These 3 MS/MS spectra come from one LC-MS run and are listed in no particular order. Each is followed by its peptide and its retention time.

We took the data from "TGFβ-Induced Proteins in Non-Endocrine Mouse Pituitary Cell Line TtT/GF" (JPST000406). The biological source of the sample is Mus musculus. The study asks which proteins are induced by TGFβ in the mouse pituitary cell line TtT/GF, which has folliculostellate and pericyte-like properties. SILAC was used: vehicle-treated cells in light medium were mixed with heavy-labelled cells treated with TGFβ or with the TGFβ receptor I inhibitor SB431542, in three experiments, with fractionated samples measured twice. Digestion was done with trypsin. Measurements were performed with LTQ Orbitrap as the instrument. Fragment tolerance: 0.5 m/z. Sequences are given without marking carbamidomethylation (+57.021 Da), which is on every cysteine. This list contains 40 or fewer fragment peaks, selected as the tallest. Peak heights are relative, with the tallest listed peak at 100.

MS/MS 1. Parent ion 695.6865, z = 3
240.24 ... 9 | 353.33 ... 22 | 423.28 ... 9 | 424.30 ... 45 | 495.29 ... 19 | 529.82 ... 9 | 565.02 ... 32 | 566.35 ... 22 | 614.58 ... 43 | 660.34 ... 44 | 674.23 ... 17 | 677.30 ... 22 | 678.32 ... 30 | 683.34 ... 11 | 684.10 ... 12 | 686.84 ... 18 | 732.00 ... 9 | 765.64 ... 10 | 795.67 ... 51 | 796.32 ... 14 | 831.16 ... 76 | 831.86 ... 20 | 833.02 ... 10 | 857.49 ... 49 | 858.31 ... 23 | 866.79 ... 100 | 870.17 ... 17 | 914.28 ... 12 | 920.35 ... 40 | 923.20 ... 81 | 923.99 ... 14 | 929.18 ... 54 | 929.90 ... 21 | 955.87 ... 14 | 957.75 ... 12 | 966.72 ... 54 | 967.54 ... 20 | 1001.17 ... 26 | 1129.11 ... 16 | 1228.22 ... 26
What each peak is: {"y2": 240.24, "y3": 353.33, "y4": 424.30, "y5": 495.29, "y6": 566.35, "y8": 857.49, "y19^2+": 929.18, "b9": 870.17, "b10": 1001.17, "b11^2+": 529.82, "b12^2+": 565.02, "b13^2+": 614.58, "b16^2+": 795.67, "b17^2+": 831.16, "b18^2+": 866.79, "b19^2+": 923.20, "b20^2+": 966.72, "y7-NH3": 677.30, "y8 13C": 858.31}
Ranking:
1) NINADEAAAMGAVYQAAALSK[+6.0201], confident
RT (min): 85.8

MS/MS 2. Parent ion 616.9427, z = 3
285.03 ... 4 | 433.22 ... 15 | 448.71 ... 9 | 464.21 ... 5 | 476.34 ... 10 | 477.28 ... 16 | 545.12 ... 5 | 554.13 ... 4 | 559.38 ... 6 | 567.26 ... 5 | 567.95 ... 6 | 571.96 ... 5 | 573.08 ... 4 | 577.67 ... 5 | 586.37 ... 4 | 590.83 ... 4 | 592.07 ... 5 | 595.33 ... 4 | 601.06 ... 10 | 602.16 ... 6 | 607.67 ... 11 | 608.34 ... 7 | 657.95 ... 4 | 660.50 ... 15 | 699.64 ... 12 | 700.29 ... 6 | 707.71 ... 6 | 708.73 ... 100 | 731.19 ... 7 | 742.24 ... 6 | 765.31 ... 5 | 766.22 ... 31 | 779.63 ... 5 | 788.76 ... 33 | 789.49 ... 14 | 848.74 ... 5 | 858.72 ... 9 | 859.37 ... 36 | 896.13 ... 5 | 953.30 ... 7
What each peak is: {"y7": 742.24, "y9": 953.30, "y9^2+": 477.28, "y12^2+": 660.50, "y13^2+": 708.73, "y14^2+": 766.22, "y15^2+": 859.37, "b3": 433.22, "b7": 896.13, "b7^2+": 448.71, "b9^2+": 554.13, "b15^2+": 848.74, "y13-H2O^2+": 699.64}
Ranking:
1) MWDPHNDPNAQGDAFK[+6.0201], confident
RT (min): 47.1

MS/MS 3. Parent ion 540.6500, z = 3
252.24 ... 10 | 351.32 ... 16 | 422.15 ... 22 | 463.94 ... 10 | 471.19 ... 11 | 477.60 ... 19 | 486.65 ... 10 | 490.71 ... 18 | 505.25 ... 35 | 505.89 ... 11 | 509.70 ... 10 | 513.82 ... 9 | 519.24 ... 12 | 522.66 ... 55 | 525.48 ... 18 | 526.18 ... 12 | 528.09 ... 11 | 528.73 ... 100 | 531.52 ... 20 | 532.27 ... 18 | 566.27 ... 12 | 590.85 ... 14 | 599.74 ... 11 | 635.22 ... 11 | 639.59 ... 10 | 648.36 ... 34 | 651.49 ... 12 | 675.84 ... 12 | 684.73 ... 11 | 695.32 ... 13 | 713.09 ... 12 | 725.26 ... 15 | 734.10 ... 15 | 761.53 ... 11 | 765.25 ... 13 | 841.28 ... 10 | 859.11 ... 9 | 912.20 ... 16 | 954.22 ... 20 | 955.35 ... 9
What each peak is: {"y2": 252.24, "y3": 351.32, "y4": 422.15, "y6": 648.36, "y7": 761.53, "y9^2+": 509.70, "y10^2+": 566.27, "y13^2+": 695.32, "b8": 859.11, "b9^2+": 486.65, "b11^2+": 599.74, "b12^2+": 635.22, "b13^2+": 684.73, "b5-H2O": 471.19, "b8-H2O": 841.28, "b11-H2O^2+": 590.85, "b13-H2O^2+": 675.84}
Ranking:
1) ETSGNLEQLLLAVVK[+6.0201], confident
RT (min): 107.0